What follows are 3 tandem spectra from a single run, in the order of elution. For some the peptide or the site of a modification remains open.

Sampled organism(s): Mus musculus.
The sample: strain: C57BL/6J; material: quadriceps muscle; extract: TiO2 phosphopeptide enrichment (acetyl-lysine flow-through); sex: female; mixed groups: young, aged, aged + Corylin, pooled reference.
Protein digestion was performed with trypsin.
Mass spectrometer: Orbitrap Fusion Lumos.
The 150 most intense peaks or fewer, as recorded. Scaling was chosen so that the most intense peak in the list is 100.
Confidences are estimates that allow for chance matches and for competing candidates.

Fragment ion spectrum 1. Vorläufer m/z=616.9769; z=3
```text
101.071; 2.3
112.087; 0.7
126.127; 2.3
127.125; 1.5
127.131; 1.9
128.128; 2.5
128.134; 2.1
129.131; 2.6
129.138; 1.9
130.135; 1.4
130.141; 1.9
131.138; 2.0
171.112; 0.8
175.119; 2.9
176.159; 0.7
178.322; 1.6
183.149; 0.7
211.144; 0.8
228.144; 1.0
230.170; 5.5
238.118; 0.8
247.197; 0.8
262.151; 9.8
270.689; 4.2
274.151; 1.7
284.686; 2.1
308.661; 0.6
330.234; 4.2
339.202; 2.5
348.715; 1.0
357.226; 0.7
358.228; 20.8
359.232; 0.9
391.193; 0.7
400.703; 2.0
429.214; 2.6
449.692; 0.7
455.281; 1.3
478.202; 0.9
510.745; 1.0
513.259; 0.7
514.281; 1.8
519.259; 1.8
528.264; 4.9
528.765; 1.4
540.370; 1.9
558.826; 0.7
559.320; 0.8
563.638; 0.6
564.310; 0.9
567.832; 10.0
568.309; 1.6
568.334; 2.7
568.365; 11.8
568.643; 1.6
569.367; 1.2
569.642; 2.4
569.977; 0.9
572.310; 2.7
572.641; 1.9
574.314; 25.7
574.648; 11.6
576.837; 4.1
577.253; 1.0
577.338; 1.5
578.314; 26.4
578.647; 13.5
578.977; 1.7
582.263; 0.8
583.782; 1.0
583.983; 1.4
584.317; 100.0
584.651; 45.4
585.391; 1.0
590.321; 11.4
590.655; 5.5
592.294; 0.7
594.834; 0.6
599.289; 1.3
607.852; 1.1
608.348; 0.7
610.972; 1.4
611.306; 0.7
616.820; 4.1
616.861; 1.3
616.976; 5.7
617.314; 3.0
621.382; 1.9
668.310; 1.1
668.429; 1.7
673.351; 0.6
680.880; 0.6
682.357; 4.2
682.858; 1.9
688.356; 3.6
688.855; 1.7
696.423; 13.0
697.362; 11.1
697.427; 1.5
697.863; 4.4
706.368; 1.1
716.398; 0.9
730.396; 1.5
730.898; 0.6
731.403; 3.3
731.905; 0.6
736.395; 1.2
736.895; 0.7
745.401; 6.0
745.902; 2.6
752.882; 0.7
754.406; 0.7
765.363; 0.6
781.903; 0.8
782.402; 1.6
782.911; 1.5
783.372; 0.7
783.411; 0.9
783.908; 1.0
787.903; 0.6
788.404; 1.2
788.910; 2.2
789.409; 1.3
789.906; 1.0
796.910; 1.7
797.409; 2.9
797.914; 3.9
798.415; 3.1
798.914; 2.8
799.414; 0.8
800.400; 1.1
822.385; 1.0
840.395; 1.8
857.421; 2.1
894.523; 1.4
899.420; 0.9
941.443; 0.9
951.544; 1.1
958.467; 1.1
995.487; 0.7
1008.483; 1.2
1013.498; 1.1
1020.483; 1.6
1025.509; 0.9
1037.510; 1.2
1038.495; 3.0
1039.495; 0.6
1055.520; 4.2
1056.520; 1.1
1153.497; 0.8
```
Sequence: [TMT6plex]-QPLQPTGPSS[Phospho]RESR [0.50]; or [TMT6plex]-QPLQPTGPS[Phospho]SRESR [0.45]
Peaks accounted for (best match):
- immonium Q, 101.071
- immonium R-NH3, 112.087
- reporter, 126.127
- reporter, 127.125
- reporter, 127.131
- reporter, 128.128
- reporter, 128.134
- reporter, 129.131
- reporter, 129.138
- reporter, 130.135
- reporter, 130.141
- reporter, 131.138
- y1, 175.119
- int PL-CO, 183.149
- int PL, 211.144
- whole tag, 230.170
- y2, 262.151
- y4²⁺, 274.151
- y5-H3PO4²⁺, 308.661
- a1, 330.234
- int PLQ, 339.202
- b1, 358.228
- b1+i, 359.232
- y3, 391.193
- y7-H3PO4²⁺, 400.703
- y8-H3PO4²⁺, 429.214
- y7²⁺, 449.692
- b2, 455.281
- y8²⁺, 478.202
- y10-H3PO4²⁺, 528.264
- y10-H3PO4²⁺+i, 528.765
- a3, 540.370
- b3, 568.365
- b3+i, 569.367
- y10²⁺, 577.253
- prec-H3PO4³⁺, 584.317
- prec-H3PO4³⁺+i, 584.651
- y11-H3PO4²⁺, 592.294
- prec-H2O³⁺, 610.972
- prec-H2O³⁺+i, 611.306
- prec³⁺, 616.976
- prec³⁺+i, 617.314
- a4, 668.429
- b11-H3PO4²⁺, 680.880
- b4, 696.423
- y13-H3PO4²⁺, 697.362
- b4+i, 697.427
- y13-H3PO4²⁺+i, 697.863
- b12-H3PO4²⁺, 745.401
- b12-H3PO4²⁺+i, 745.902
- b13-H3PO4²⁺, 788.910
- b13-H3PO4²⁺+i, 789.409
- b13-H3PO4²⁺+2i, 789.906
- y7-H3PO4, 800.400
- y8-H3PO4, 857.421
- b6, 894.523
- b7, 951.544
- y9-H3PO4, 958.467
- y10-H3PO4, 1055.520
- y10-H3PO4+i, 1056.520
- y10, 1153.497

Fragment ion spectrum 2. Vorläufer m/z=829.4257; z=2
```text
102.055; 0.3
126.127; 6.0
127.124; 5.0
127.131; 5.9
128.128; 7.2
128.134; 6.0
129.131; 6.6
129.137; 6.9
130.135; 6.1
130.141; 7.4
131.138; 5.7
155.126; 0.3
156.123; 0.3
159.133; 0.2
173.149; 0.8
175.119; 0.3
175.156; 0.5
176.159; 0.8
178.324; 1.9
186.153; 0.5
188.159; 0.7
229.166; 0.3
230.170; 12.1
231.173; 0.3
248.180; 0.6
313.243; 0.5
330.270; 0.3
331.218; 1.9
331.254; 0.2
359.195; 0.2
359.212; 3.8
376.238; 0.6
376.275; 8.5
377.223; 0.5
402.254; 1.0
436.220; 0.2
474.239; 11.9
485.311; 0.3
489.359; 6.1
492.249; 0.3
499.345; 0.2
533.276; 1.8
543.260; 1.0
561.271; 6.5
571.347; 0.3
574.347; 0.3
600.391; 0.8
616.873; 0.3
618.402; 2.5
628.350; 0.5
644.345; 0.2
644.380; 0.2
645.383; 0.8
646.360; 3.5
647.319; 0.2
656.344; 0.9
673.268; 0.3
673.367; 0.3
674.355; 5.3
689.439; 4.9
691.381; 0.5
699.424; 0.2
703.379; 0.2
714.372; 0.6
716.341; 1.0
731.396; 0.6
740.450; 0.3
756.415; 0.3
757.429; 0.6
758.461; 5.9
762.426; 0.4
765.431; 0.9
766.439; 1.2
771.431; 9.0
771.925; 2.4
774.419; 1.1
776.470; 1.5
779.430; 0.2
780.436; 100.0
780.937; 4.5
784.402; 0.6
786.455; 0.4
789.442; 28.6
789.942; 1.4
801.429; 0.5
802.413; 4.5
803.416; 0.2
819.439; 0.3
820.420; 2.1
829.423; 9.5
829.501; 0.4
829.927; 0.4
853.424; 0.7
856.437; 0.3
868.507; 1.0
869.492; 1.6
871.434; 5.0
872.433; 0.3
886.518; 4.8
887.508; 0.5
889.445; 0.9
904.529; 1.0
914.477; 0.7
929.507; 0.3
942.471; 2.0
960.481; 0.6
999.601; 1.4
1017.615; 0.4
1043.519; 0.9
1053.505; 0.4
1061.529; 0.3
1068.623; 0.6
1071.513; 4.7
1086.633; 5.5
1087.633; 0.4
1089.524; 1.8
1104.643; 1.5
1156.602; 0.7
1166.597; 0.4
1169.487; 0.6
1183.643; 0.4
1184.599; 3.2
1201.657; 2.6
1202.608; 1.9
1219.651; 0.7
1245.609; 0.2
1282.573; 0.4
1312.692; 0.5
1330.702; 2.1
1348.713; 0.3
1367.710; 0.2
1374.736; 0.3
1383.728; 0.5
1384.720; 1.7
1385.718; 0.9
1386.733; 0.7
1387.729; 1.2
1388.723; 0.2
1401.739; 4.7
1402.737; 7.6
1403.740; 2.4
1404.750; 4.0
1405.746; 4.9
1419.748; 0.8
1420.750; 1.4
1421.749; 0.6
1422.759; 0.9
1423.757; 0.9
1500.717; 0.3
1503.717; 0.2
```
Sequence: [TMT6plex]-Q[Deamidated]DS[Phospho]IQSAELK[TMT6plex] [0.90]
Peaks accounted for:
- immonium E, 102.055
- reporter, 126.127
- reporter, 127.124
- reporter, 127.131
- reporter, 128.128
- reporter, 128.134
- reporter, 129.131
- reporter, 129.137
- reporter, 130.135
- reporter, 130.141
- reporter, 131.138
- whole tag, 230.170
- whole tag+i, 231.173
- a1, 331.218
- b1, 359.212
- y1, 376.275
- b2, 474.239
- y2, 489.359
- b3-H3PO4, 543.260
- y3-H2O, 600.391
- y3, 618.402
- b4-H3PO4, 656.344
- y4, 689.439
- y5-H2O, 758.461
- y5, 776.470
- prec-H3PO4²⁺, 780.436
- prec-H3PO4²⁺+i, 780.937
- b5-H3PO4, 784.402
- prec-H2O²⁺, 820.420
- prec²⁺, 829.423
- prec²⁺+i, 829.927
- b6-H3PO4, 871.434
- b6-H3PO4+i, 872.433
- y6-H2O, 886.518
- y6-NH3, 887.508
- y6, 904.529
- b7-H3PO4, 942.471
- y7-H2O, 999.601
- y7, 1017.615
- b8-H3PO4, 1071.513
- y8-H3PO4, 1086.633
- y8-H3PO4+i, 1087.633
- y8-H2O, 1166.597
- b8, 1169.487
- y9-H3PO4, 1201.657
- b9, 1282.573

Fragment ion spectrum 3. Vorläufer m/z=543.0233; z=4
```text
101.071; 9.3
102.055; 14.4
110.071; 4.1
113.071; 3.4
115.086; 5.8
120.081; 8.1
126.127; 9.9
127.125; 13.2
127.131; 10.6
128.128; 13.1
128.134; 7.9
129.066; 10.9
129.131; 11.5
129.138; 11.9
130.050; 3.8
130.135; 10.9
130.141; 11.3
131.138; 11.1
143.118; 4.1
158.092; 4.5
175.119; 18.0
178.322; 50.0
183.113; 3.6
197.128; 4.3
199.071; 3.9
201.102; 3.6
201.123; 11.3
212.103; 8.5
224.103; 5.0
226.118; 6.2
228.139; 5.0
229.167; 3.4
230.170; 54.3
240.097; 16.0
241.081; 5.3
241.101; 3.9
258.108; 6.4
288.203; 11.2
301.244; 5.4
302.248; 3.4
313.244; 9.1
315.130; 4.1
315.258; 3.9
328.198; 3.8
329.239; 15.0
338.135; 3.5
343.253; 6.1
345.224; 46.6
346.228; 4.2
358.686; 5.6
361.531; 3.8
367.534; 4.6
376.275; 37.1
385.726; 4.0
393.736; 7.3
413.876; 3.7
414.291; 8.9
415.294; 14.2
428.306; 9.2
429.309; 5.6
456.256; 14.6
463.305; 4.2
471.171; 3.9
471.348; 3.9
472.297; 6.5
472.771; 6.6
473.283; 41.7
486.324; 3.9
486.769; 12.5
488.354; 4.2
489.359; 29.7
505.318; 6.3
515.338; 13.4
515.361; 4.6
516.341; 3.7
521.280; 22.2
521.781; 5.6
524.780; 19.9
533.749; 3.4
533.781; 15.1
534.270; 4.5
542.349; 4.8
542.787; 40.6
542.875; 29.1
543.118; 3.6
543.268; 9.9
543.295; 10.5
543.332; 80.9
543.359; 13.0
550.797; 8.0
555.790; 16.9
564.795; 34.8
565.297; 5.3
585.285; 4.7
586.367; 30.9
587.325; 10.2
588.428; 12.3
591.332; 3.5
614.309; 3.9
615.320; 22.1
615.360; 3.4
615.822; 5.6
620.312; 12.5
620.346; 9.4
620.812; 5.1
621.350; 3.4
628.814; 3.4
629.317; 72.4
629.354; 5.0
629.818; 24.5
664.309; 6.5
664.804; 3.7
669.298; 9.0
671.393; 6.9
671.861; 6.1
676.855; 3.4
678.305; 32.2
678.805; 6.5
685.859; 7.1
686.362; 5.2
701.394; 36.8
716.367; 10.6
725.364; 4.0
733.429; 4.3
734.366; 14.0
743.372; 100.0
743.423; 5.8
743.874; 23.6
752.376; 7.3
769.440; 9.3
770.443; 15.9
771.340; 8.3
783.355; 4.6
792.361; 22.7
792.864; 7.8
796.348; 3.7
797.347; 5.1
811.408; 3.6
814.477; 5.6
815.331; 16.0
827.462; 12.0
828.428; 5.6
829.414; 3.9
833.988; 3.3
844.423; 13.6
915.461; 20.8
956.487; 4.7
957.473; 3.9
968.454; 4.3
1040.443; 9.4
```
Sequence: [TMT6plex]-VVSRN[Deamidated]GES[Phospho]SELDLQGIR [0.90]
Peaks accounted for:
- immonium Q, 101.071
- immonium E, 102.055
- reporter, 126.127
- reporter, 127.125
- reporter, 127.131
- reporter, 128.128
- reporter, 128.134
- reporter, 129.131
- reporter, 129.138
- reporter, 130.135
- reporter, 130.141
- reporter, 131.138
- y1-NH3, 158.092
- y1, 175.119
- whole tag, 230.170
- y2, 288.203
- a1, 301.244
- y3-NH3, 328.198
- b1, 329.239
- y3, 345.224
- y3+i, 346.228
- b5²⁺, 393.736
- b2, 428.306
- b2+i, 429.309
- y4-NH3, 456.256
- y4, 473.283
- b7²⁺, 486.769
- b3, 515.338
- b3+i, 516.341
- b8-H3PO4²⁺, 521.280
- b8-H3PO4²⁺+i, 521.781
- b9-H3PO4²⁺, 564.795
- b9-H3PO4²⁺+i, 565.297
- y5, 586.367
- b10-H3PO4²⁺, 629.317
- b10-H3PO4²⁺+i, 629.818
- b10-H2O²⁺, 669.298
- b10²⁺, 678.305
- b10²⁺+i, 678.805
- b11-H3PO4²⁺, 685.859
- b11-H3PO4²⁺+i, 686.362
- y6, 701.394
- b12-H3PO4²⁺, 743.372
- b12-H3PO4²⁺+i, 743.874
- b5-NH3, 769.440
- b12-H2O²⁺, 783.355
- b12²⁺, 792.361
- b12²⁺+i, 792.864
- y7, 814.477